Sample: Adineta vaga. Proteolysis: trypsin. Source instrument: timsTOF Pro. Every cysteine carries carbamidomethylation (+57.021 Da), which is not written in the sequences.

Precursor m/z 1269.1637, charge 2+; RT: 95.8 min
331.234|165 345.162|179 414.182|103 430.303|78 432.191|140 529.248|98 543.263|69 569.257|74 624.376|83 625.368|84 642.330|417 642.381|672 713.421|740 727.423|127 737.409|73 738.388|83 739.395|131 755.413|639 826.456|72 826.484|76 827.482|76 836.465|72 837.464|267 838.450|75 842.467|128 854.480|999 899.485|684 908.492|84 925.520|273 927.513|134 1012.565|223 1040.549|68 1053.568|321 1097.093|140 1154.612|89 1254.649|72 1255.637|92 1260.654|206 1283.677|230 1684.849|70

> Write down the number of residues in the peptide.
25 residues in total.

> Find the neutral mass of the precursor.
2536.313 Da = 2 × (m/z − 1.00728).

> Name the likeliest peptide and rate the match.
#1 MVNSPILIADN(+0.98)AGDILGEAPDVLAK (probable)

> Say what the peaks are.
y3 331.234
b3 345.162
b4-H2O 414.182
y4 430.303
b4 432.191
b5 529.248
y6-H2O 624.376
b6 642.330
y6 642.381
y7 713.421
a7 727.423
b7-H2O 737.409
b7-NH3 738.388
b7 755.413
y8 842.467
y9 899.485
y10 1012.565
y21²⁺ 1053.568
y22²⁺ 1097.093
precursor-NH3²⁺ 1260.654

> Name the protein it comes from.
Uncharacterized protein (EDS130_LOCUS188, A0A813MEB9, Adineta ricciae), residues 280 to 304.

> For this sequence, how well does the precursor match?
m/z calculated: 1269.1620. Resulting error: +1.3 ppm.